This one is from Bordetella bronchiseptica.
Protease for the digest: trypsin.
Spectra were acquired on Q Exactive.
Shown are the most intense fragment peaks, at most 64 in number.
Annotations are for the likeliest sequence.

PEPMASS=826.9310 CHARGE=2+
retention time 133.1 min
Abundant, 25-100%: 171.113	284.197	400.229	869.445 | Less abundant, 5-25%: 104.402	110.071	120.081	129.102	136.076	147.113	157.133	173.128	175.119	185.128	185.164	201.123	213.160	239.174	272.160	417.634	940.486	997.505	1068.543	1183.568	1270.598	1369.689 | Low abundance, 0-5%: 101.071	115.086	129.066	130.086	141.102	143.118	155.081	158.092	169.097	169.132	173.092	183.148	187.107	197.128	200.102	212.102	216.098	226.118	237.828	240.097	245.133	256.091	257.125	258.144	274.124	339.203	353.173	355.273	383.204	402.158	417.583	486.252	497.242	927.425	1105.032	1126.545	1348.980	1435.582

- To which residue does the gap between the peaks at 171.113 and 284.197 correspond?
  Here the gap is 113.084, a match for leucine or isoleucine (L/I) with its residue mass of 113.084.

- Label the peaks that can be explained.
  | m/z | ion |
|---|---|
| 101.071 | int AG-CO |
| 129.066 | int AG |
| 141.102 | int AP-CO |
| 143.118 | a2 |
| 155.081 | int PG |
| 157.133 | int AL-CO |
| 158.092 | y1-NH3 |
| 169.097 | int AP |
| 171.113 | b2 |
| 175.119 | y1 |
| 185.128 | int AL |
| 185.164 | int LV-CO |
| 187.107 | int VS |
| 200.102 | int AGA |
| 213.160 | int LV |
| 226.118 | int GAP |
| 258.144 | int AVS |
| 284.197 | b3 |
| 339.203 | int APAV |
| 383.204 | y4-NH3 |
| 400.229 | y4 |
| 497.242 | y5-H2O |
| 869.445 | y9 |
| 940.486 | y10 |
| 997.505 | y11 |
| 1068.543 | y12 |
| 1183.568 | y13 |
| 1270.598 | y14 |

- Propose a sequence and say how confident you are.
  1. VALVSDAGAPAVSDPGAR	99%

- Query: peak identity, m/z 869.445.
  m/z 869.445 = y9; the last 9 residues (PAVSDPGAR), charge 1+.